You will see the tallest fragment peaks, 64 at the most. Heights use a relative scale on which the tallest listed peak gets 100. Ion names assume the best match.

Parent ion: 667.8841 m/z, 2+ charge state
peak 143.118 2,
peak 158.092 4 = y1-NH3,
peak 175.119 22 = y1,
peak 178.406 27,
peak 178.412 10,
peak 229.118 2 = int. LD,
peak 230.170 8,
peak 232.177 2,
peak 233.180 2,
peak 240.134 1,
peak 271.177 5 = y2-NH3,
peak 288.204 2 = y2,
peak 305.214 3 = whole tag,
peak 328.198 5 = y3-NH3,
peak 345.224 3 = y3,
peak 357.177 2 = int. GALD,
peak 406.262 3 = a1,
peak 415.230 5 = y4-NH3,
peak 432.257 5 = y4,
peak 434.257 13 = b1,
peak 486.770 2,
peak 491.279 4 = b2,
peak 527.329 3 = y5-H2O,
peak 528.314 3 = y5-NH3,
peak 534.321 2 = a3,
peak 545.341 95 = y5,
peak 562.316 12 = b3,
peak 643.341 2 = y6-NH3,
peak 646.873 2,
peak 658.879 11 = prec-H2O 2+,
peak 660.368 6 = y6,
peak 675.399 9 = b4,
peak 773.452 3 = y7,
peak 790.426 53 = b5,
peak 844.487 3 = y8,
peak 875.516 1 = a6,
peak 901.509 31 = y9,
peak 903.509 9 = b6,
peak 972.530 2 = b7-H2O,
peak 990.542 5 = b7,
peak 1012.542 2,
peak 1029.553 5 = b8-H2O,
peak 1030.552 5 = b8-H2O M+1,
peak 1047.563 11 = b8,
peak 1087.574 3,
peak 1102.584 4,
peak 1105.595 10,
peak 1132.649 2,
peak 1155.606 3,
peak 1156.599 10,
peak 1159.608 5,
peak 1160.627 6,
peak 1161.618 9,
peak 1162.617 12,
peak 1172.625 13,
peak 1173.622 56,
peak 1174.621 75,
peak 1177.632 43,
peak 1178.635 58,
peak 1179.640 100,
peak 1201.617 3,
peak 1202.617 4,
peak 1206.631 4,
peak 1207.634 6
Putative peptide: [TMTpro]-EGALDLSGLR
Probability: 0.99
Formula: C51[13C]7H100N14[15N]2O19 | Precursor error: +0.8 ppm | Share of listed intensity explained: 42% | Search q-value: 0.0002 | Protein: Phosphoenolpyruvate carboxykinase [GTP], mitochondrial (PCK2, Q16822) | Residues: 579-588 | Order taken from the database: none

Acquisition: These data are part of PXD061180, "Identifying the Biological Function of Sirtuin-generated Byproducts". Sample source (organism): Homo sapiens. The proteins had been digested by trypsin. Mass spectrometer Orbitrap Fusion Lumos, fragmentation HCD.